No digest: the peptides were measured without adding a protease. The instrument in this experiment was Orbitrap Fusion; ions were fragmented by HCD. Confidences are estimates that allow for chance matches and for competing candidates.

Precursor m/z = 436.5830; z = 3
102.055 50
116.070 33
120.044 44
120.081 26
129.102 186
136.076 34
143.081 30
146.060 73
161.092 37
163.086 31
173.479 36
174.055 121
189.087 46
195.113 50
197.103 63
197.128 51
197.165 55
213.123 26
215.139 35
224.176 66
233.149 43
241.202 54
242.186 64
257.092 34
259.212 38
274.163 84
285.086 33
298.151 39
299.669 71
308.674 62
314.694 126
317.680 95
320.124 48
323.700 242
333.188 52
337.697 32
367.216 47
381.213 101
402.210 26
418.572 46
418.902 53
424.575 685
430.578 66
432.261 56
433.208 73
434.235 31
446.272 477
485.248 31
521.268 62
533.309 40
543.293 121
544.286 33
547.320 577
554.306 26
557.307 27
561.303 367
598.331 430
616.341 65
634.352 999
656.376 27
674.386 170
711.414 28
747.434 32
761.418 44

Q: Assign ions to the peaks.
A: 432.26: y(3) +KER, 561.30: y(4) +E, 674.39: y(5) +I, 337.70: y(5)^2, 761.42: y(6) +S, 381.21: y(6)^2, 242.19: b(2) +LK, 547.32: b(5) +FSA, 274.16: b(5)^2, 634.35: b(6) +S, 317.68: b(6)^2, 747.43: b(7) +I, 543.29: y(4)-H2O, 656.38: y(5)-H2O, 224.18: b(2)-H2O, 616.34: b(6)-H2O, 308.67: b(6)-H2O^2, 430.58: parent-H2O^3, 102.06: imm E, 120.08: imm F

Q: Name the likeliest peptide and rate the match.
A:
  LKFSASIEKER (strong)